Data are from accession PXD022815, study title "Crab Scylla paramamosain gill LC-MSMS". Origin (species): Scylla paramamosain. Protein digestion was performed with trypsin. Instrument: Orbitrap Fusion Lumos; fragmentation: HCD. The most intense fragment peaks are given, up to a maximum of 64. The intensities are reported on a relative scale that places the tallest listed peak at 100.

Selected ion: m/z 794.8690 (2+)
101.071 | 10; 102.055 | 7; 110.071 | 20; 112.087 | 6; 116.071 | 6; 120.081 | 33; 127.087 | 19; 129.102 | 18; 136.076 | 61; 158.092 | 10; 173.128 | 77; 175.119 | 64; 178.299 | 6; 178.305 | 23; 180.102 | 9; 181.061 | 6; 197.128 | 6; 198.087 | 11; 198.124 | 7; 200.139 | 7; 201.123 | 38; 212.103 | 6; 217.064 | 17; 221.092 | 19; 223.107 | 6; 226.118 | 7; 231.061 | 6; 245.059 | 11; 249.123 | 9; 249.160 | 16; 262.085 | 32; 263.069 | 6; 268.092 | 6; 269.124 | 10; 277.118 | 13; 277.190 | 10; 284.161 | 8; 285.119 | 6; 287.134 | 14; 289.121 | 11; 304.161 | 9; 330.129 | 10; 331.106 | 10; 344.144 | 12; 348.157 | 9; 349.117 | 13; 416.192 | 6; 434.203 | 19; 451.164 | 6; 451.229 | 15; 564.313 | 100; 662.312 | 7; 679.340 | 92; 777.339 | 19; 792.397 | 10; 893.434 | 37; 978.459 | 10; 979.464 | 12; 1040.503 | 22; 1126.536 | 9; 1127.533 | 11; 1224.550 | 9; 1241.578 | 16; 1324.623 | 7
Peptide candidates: {"SIM[Oxidation]NSFVN[Deamidated]DIFER": "very strong"}
Chemical formula: C69H105N17O24S | Monoisotopic mass: 1587.7239 Da | Matched intensity: 65%
Fragment matches:
immonium E 102.06
immonium R-NH3 112.09
immonium F 120.08
y1-NH3 158.09
a2 173.13
y1 175.12
b2 201.12
internal N[Deamidated]D 231.06
internal FE-CO 249.12
internal M[Oxidation]N 262.09
internal FE 277.12
b3-CH4SO 284.16
y2-NH3 287.13
y2 304.16
internal VN[Deamidated]D 330.13
internal M[Oxidation]NS-H2O 331.11
internal N[Deamidated]DI 344.14
b3 348.16
internal M[Oxidation]NS 349.12
y3-NH3 434.20
y3 451.23
y4 564.31
y5-NH3 662.31
y5 679.34
y6-NH3 777.34
y7 893.43
y8 1040.50
y9 1127.53
y10-NH3 1224.55
y10 1241.58
y11-CH4SO 1324.62